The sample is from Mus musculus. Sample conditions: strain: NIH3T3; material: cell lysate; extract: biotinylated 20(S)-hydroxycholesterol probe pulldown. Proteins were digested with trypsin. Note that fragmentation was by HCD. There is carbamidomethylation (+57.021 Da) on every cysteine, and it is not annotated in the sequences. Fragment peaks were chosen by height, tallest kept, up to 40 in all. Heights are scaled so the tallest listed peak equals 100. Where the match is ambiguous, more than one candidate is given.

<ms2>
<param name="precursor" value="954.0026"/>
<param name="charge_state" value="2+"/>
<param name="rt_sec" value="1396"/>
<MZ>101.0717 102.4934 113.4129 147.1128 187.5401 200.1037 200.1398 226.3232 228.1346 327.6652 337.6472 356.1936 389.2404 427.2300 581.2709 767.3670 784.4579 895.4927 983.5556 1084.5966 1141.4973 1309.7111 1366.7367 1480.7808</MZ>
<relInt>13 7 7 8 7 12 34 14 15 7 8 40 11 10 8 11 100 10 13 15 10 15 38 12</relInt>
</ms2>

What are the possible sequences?
NIQANGPQTAQPNAILEK
Chance of being right: 0.99

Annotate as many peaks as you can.
- 101.07: imm Q
- 147.11: y(1)
- 200.10: int(QA)
- 200.14: a(2)
- 228.13: b(2)
- 356.19: b(3)
- 389.24: y(3)
- 427.23: b(4)
- 581.27: b(6)-NH3
- 784.46: y(7)
- 895.49: y(8)-NH3
- 983.56: y(9)
- 1084.60: y(10)
- 1309.71: y(12)
- 1366.74: y(13)
- 1480.78: y(14)